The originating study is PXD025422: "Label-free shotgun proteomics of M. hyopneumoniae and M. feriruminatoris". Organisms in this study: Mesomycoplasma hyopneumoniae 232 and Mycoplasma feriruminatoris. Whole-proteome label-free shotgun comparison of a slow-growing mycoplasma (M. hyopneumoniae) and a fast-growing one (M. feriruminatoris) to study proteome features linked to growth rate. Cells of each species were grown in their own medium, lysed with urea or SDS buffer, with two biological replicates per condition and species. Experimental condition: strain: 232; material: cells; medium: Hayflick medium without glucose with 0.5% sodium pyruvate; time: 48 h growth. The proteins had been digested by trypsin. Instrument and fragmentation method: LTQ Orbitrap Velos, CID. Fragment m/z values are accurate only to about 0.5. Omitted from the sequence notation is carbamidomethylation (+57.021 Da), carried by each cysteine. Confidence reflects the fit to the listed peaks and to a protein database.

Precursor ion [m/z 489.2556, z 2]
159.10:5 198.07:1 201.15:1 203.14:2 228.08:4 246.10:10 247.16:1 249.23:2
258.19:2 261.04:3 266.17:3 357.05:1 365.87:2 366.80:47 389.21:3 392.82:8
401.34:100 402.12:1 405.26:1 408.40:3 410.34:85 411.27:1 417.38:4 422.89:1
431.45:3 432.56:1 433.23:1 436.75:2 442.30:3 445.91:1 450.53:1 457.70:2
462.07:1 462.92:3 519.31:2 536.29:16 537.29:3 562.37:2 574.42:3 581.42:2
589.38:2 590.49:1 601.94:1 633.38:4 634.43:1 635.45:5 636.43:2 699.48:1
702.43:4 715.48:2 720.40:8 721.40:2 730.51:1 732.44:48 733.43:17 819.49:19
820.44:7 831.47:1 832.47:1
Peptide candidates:
1. SASPVFQNK: confident
Modified residues: none; Theoretical neutral mass: 976.4978 Da; Cleavages seen: 6 of 8; Protein's organism: Mesomycoplasma hyopneumoniae; Cleavage: one end was not made by the enzyme
Peaks accounted for: 159.10 b(2), 228.08 b(3)-H2O, 246.10 b(3), 261.04 y(2), 366.80 y(6)++, 389.21 y(3), 401.34 y(7)-H2O++, 410.34 y(7)++, 442.30 b(5), 536.29 y(4), 537.29 y(4) iso1, 589.38 b(6), 635.45 y(5), 636.43 y(5) iso1, 732.44 y(6), 733.43 y(6) iso1, 819.49 y(7), 820.44 y(7) iso1